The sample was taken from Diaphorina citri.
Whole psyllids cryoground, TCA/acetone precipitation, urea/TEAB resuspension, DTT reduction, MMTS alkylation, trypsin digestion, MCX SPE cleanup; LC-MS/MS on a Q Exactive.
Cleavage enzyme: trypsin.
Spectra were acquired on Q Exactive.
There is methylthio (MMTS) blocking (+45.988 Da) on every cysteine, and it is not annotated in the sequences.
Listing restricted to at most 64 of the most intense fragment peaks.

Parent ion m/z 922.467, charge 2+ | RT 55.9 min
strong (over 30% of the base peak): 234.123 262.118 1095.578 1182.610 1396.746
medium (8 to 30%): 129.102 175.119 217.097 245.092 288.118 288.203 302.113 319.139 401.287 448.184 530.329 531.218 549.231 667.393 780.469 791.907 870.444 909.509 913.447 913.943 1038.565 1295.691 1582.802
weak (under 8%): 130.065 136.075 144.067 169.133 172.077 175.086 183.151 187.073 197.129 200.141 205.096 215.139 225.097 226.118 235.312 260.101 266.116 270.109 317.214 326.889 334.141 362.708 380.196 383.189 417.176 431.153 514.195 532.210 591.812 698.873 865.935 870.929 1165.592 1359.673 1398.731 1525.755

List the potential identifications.
NFGETISGEELHEILR, 99%

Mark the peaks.
175.12 y1
288.20 y2
401.29 y3
530.33 y4
667.39 y5
780.47 y6
909.51 y7
1038.57 y8
1095.58 y9
1182.61 y10
591.81 y10(2+)
1295.69 y11
1396.75 y12
698.87 y12(2+)
1582.80 y14
791.91 y14(2+)
262.12 b2
319.14 b3
448.18 b4
549.23 b5
1165.59 y10-NH3
245.09 b2-NH3
302.11 b3-NH3
431.15 b4-NH3
531.22 b5-H2O
532.21 b5-NH3
234.12 a2
913.45 prec-H2O(2+)
913.94 prec-NH3(2+)
187.07 int GE
197.13 int TI-H2O
205.10 int FG
215.14 int TI
270.11 int GET-H2O
288.12 int GET
334.14 int FGE

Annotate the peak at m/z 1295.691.
The m/z 1295.691 peak is y11, meaning the last 11 residues (ISGEELHEILR), charge 1+.

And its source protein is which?
Glycerol-3-phosphate dehydrogenase (LOC103507480, A0A3Q0IP96), residues 448 to 463.

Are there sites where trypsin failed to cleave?
None were missed.